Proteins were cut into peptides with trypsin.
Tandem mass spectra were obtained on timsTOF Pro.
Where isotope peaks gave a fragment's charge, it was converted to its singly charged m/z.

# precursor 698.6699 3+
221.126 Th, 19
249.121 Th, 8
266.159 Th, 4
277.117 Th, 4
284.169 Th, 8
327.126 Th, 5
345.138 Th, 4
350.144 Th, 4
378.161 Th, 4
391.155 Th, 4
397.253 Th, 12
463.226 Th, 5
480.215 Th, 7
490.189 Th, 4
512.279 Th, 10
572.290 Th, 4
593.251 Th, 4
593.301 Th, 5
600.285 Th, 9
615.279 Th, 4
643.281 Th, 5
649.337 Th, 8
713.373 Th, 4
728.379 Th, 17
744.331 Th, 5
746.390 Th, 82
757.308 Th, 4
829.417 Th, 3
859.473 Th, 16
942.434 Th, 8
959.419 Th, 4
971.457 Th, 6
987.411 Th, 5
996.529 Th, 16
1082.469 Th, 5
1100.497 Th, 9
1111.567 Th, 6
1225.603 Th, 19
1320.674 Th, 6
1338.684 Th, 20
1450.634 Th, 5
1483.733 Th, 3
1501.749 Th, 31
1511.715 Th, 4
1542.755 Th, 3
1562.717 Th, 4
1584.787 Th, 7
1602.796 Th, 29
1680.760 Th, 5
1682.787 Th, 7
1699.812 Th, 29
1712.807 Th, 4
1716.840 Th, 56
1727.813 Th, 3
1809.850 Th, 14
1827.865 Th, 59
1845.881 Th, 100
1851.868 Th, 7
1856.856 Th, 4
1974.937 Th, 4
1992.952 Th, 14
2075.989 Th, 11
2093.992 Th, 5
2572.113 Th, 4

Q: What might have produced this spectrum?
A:
* TFENTYLNDHLPHDIHK, 0.99

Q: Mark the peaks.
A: y2 at 284.169 | y3 at 397.253 | y4 at 512.279 | y5 at 649.337 | y6 at 746.390 | y7 at 859.473 | y8 at 996.529 | y9 at 1111.567 | y10 at 1225.603 | y11 at 1338.684 | y12 at 1501.749 | y13 at 1602.796 | y14 at 1716.840 | y15 at 1845.881 | y16 at 1992.952 | b2 at 249.121 | b3 at 378.161 | b5 at 593.251 | y2-H2O at 266.159 | y6-H2O at 728.379 | y11-H2O at 1320.674 | y12-H2O at 1483.733 | y13-H2O at 1584.787 | y14-NH3 at 1699.812 | y15-H2O at 1827.865 | y16-H2O at 1974.937 | a2 at 221.126 | precursor at 2093.992 | FE internal at 277.117 | ENT-H2O internal at 327.126 | ENT internal at 345.138 | PHD internal at 350.144 | DHLP internal at 463.226 | LNDH internal at 480.215 | PHDIH internal at 600.285

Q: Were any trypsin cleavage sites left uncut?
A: No missed cleavages.

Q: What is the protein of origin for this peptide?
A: Izumo sperm-egg fusion protein 1 (Izumo1, Q9D9J7), residues 35 to 51.